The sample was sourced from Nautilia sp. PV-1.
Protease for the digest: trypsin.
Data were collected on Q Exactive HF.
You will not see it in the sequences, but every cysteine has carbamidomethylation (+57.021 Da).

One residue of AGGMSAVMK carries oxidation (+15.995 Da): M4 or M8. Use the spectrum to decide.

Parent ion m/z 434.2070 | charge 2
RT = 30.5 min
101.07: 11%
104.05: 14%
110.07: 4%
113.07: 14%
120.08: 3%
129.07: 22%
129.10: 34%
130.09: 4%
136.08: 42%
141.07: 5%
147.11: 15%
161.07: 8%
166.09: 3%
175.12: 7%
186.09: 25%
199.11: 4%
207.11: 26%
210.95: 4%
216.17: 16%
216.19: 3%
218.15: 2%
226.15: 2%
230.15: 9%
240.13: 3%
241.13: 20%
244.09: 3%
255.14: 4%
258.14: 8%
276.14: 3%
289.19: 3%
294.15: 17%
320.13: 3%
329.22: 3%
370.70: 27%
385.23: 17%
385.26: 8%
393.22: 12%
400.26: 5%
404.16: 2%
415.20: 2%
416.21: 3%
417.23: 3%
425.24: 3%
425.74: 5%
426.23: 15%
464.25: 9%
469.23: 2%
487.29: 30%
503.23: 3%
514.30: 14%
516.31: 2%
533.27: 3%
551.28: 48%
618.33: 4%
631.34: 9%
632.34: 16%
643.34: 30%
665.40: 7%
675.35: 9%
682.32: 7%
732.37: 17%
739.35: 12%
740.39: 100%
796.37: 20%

The modification is located at M8, i.e. AGGMSAVM(+15.99)K. The signal assigned to y2 at 294.15, y3 at 393.22 and y5 at 551.28 is compatible with M8 and not with M4.

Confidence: 99%
Annotation:
m/z 101.07: a2
m/z 104.05: immonium M
m/z 129.07: b2
m/z 129.10: y1-H2O
m/z 130.09: y1-NH3
m/z 147.11: y1
m/z 186.09: b3
m/z 230.15: y2-CH4SO
m/z 240.13: int. SAV-H2O
m/z 258.14: int. SAV
m/z 276.14: y2-H2O
m/z 294.15: y2
m/z 329.22: y3-CH4SO
m/z 393.22: y3
m/z 400.26: y4-CH4SO
m/z 404.16: b5
m/z 464.25: y4
m/z 487.29: y5-CH4SO
m/z 533.27: y5-H2O
m/z 551.28: y5
m/z 618.33: y6-CH4SO
m/z 675.35: y7-CH4SO
m/z 682.32: y6
m/z 732.37: y8-CH4SO
m/z 739.35: y7
m/z 796.37: y8
Further peaks fit a co-eluting peptide: KPEELPR (2+), giving y1 175.12, b2 226.15, y3 385.26, y4 514.30, y5 643.34, y6 740.39